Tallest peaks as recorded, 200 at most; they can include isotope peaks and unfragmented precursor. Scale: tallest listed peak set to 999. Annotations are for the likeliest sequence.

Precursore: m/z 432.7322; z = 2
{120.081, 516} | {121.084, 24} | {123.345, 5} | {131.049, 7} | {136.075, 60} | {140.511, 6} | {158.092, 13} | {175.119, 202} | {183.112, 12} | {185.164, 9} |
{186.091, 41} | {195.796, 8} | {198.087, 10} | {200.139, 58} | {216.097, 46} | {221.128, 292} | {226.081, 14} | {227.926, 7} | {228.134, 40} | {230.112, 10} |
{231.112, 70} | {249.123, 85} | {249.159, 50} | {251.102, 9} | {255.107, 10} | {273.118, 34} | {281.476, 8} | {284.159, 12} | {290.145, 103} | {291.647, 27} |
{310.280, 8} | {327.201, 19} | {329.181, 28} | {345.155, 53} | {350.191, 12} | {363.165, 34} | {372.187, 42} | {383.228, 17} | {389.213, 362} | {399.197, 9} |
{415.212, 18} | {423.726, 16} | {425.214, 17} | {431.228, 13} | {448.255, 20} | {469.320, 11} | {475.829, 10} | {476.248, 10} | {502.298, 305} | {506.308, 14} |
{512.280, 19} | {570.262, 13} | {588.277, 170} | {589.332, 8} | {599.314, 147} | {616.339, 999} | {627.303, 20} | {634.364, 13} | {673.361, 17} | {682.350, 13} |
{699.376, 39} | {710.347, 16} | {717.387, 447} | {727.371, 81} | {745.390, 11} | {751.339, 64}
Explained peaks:
120.081	immonium F
121.084	immonium F M+1
158.092	y1-NH3
175.119	y1
198.087	int(TN-H2O)
200.139	int(NI-CO)
216.097	int(TN)
221.128	a2
228.134	int(NI)
231.112	b2-H2O
249.123	b2
273.118	y2-NH3
290.145	y2
327.201	int(NIV)
329.181	int(TNI)
345.155	b3-H2O
350.191	y6-H2O^2
363.165	b3
372.187	y3-NH3
389.213	y3
423.726	parent-H2O^2
448.255	a4
476.248	b4
502.298	y4
599.314	y5-NH3
616.339	y5
699.376	y6-H2O
717.387	y6
Shortlist:
1. FTNIVDR: 0.99
Chemical formula: C38H61N11O12
Theoretical neutral mass: 863.4501 Da
Error: -0.3 ppm
Matched intensity: 82%
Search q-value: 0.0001
Protein match: Adenylosuccinate lyase (purB, Q99SX9)
Protein positions: 327-333

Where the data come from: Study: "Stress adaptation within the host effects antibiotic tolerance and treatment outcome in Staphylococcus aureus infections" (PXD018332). Derived from Staphylococcus aureus. Sample details: extract: insoluble protein fraction, trypsin digest. Proteolysis was carried out with trypsin. Spectra from Q Exactive.